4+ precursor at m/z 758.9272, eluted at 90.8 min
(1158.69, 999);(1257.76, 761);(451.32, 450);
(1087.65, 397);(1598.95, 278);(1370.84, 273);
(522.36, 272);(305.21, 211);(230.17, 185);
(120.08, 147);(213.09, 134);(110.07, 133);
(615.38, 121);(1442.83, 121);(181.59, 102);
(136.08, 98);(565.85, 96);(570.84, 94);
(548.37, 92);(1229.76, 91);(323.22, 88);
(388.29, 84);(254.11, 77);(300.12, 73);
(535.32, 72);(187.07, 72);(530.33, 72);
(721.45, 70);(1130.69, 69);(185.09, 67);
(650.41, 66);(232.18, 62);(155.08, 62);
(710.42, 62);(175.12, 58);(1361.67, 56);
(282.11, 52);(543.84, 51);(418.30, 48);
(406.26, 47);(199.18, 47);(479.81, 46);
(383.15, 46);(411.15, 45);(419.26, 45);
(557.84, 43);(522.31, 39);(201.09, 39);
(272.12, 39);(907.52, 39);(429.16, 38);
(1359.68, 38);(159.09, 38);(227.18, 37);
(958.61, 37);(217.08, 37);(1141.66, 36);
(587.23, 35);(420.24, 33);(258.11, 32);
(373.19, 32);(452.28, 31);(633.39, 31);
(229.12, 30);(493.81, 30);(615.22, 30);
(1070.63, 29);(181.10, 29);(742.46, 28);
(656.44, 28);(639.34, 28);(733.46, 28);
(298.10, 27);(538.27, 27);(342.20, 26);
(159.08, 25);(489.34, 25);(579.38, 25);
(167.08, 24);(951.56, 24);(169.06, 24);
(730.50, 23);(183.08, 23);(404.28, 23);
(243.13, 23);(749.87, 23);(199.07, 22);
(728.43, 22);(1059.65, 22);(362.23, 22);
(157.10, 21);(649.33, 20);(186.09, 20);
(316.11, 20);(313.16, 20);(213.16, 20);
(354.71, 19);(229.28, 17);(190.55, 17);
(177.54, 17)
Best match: (tmtpro)-RLVGQGATAVLLDVPDSEGEAQAK(tmtpro) (99%)
PTMs: a TMTpro tag on the N-terminus and a TMTpro tag on K24 | Calculated monoisotopic mass: 3031.6799 Da | Error: -0.1 ppm | Matched intensity: 65% | Backbone bonds with an ion: 12 of 23 | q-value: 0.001 | From protein: 3-hydroxyacyl-CoA dehydrogenase type-2 (Hsd17b10, A2AFQ2) | Position in protein: 29-52 | Measured neutral mass: 3031.680 Da | Order not fixed by the main ion series: R1-A7, V14-E18, G19-E20
Interpreted peaks:
157.10  internal VG
159.08  internal EG-28
169.06  internal EG-18
183.08  internal EA-18
185.09  internal PD-28
186.09  internal GQ
187.07  internal EG
199.07  internal SE-18
199.18  internal LL-28
201.09  internal EA
213.09  internal PD
213.16  internal LV
217.08  internal SE
227.18  internal LL
229.12  internal LD
258.11  internal GEA
282.11  internal PDS-18
298.10  internal EGE-18
300.12  internal PDS
305.21  tag ion
316.11  internal EGE
342.20  internal LLD
429.16  internal PDSE
451.32  y1
493.81  b7^2+
522.36  y2
535.32  b8-18^2+
570.84  b9-18^2+
615.22  internal PDSEGE
633.39  y3-17
650.41  y3
656.44  b3-17
721.45  y4
733.46  b12-18^2+
742.46  b12^2+
907.52  y6
1059.65  a8
1070.63  b8-17
1087.65  b8
1130.69  a9
1141.66  b9-17
1158.69  b9
1229.76  a10
1257.76  b10
1370.84  b11
1598.95  b13

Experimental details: The sample was sourced from Mus musculus. Sample conditions: material: chondrocytes; extract: total protein (unenriched); fraction: 03. The protease here was trypsin. Run on Orbitrap Fusion Lumos.